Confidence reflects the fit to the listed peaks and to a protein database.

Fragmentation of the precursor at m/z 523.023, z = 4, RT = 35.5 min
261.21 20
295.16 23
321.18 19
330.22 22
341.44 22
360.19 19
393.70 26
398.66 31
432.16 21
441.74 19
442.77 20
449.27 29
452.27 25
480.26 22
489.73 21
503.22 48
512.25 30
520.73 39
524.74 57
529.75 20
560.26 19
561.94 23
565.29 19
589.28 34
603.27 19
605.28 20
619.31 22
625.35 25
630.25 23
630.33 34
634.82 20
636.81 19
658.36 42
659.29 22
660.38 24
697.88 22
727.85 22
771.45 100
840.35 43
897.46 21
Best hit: TVKN(deam)HDSSTSFLLNHFLK
ID confidence: 65%
Measured neutral mass: 2088.063 Da
Fragment matches:
321.18: y5-NH3++
442.77: y7++
480.26: VKN(deam)H internal
520.73: b10-H2O++
529.75: b10++
603.27: b11++
630.33: y16+++
658.36: y5
771.45: y6

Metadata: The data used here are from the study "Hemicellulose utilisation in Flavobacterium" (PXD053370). The sample was sourced from Flavobacterium sp. F52. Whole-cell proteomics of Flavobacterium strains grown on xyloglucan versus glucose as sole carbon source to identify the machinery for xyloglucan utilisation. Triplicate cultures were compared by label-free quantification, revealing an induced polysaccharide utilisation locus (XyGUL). Cultures harvested at mid-late growth, lysed by boiling in LDS buffer, single SDS-PAGE gel band excised, reduced/alkylated, trypsin digested; nanoLC-ESI-MS/MS on Orbitrap Fusion, 60 min gradient, 25 cm column; MaxQuant LFQ. Experimental condition: strain: DSM2064 (UW101); material: whole cells; medium: minimal A medium with xyloglucan. Proteins were cut into peptides with trypsin. The peptides were measured on Orbitrap Fusion.